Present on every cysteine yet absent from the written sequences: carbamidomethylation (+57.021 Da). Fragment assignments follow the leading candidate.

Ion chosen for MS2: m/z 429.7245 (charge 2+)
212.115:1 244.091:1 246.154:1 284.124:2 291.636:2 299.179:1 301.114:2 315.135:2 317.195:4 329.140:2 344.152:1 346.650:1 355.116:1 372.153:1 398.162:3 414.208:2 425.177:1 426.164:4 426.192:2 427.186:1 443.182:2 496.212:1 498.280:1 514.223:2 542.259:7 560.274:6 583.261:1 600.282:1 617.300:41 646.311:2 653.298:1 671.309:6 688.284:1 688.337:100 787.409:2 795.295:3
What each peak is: [(244.09, "internal EN"), (246.15, "y2"), (301.11, "internal GEN"), (317.20, "y3"), (372.15, "internal AGEN"), (414.21, "y4-NH3"), (542.26, "b6"), (560.27, "y5"), (600.28, "y6-NH3"), (617.30, "y6"), (671.31, "y7-NH3"), (688.34, "y7"), (787.41, "y8")]
Call: AVAGENAAR
Match probability: 99%
Modifications: none
Molecular formula: C34H59N13O13
Theoretical neutral mass: 857.4355 Da
Precursor error: -1.3 ppm
Intensity explained: 82%
Taxon: Caulobacter vibrioides
Observed mass: 857.434 Da
Order not shown by the fragments: E5-N6, A8-R9

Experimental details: Sampled organism(s): Caulobacter vibrioides NA1000. Sample details: strain: NA1000; material: whole cells. The digest was prepared with trypsin. Acquired on timsTOF Pro.